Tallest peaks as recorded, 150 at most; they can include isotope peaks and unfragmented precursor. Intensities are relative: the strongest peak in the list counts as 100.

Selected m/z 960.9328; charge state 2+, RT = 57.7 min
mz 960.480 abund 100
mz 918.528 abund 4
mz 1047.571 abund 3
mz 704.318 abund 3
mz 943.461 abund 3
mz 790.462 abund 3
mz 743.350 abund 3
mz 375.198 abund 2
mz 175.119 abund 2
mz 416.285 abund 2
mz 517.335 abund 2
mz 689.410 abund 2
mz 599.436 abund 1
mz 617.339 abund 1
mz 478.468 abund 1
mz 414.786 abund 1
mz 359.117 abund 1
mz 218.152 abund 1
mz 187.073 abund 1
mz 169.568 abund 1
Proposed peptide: DAGDQEEEEGATTATK[Butyryl]AK
Match confidence: probable, 90%
Elemental formula: C77H125N21O36
Calculated mass: 1919.8596 Da
Precursor mass error: -4.5 ppm
Matched intensity: 13%
Bonds covered: 9 of 17
Ion assignments:
| m/z | ion |
|---|---|
| 918.528 | y9 |
| 1047.571 | y10 |
| 790.462 | y7 |
| 416.285 | y3 |
| 517.335 | y4 |
| 689.410 | y6 |
| 359.117 | b4 |
| 218.152 | y2 |
| 187.073 | b2 |

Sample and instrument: Sample: Chlamydomonas reinhardtii. Digestion of the proteins employed trypsin. Run on Q Exactive HF.